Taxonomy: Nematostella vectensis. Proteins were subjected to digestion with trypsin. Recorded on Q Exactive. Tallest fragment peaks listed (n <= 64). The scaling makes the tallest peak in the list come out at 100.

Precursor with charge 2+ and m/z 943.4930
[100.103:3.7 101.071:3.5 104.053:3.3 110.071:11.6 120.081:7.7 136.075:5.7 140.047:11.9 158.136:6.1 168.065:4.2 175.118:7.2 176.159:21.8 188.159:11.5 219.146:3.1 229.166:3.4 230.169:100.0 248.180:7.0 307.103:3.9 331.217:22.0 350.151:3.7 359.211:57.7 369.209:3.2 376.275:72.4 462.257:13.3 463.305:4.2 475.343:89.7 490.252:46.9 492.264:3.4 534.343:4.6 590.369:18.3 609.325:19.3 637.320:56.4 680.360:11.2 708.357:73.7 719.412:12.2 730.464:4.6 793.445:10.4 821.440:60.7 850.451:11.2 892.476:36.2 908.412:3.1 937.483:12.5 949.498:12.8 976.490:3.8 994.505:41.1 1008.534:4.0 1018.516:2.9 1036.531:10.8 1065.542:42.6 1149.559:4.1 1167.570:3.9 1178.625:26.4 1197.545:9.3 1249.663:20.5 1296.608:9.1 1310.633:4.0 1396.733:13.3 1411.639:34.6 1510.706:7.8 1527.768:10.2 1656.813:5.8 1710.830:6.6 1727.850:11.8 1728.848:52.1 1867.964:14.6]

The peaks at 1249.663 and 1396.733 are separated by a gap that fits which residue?
It works out to 147.070, which fits phenylalanine (F) (residue mass 147.068).

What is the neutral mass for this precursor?
A neutral mass of 1884.971 Da follows from (m/z − 1.00728) × 2.

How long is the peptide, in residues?
It contains 13 residues.

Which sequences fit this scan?
[+229.1629]-EMFALAGSMEDVK[+229.1629] (prob. 0.99)

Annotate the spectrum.
104.053	immonium M
120.081	immonium F
230.169	cleaved tag
331.217	a1
350.151	MFA internal
359.211	b1
376.275	y1
462.257	a2
475.343	y2
490.252	b2
590.369	y3
609.325	a3
637.320	b3
680.360	a4
708.357	b4
719.412	y4
793.445	a5
821.440	b5
850.451	y5
892.476	b6
937.483	y6
949.498	b7
976.490	y7-H2O
994.505	y7
1008.534	a8
1018.516	b8-H2O
1036.531	b8
1065.542	y8
1149.559	b9-H2O
1167.570	b9
1178.625	y9
1249.663	y10
1296.608	b10
1396.733	y11
1411.639	b11
1510.706	b12
1527.768	y12

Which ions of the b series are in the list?
b1, b2, b3, b4, b5, b6, b7, b8, b9, b10, b11 and b12.

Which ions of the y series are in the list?
y1, y2, y3, y4, y5, y6, y7, y8, y9, y10, y11 and y12.